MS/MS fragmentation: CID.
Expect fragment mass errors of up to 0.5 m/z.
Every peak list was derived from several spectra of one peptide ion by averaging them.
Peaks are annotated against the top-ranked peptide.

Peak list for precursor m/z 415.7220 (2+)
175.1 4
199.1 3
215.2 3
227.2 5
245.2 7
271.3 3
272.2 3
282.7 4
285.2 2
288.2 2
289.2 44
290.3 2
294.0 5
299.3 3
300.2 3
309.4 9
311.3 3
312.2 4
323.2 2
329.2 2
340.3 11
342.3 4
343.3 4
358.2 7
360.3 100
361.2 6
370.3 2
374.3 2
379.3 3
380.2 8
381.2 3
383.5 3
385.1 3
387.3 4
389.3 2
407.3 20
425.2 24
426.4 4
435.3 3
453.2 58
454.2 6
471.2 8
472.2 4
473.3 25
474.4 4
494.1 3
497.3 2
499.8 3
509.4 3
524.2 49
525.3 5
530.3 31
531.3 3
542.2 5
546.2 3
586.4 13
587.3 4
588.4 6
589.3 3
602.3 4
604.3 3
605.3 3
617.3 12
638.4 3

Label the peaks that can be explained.
175.1 y1 +R, 289.2 y2 +N, 360.3 y3 +A, 473.3 y4 +L, 586.4 y5 +L, 245.2 b2 +ED, 358.2 b3 +L, 471.2 b4 +L, 340.3 b3-H2O, 453.2 b4-H2O, 638.4 b6-H2O, 361.2 y3 iso1, 454.2 b4-H2O iso1, 474.4 y4 iso1, 587.3 y5 iso1

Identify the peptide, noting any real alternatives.
EDLLANR
Match probability: 0.98
Not ruled out: none in contention

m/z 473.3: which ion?
Assignment for m/z 473.3: y4, i.e. the last 4 residues (LANR), charge 1+.

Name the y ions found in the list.
y1, y2, y3, y4 and y5.

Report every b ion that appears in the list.
b2, b3 and b4.

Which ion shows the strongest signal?
m/z 360.3 is labelled y3, which refers to the last 3 residues (ANR), charge 1+.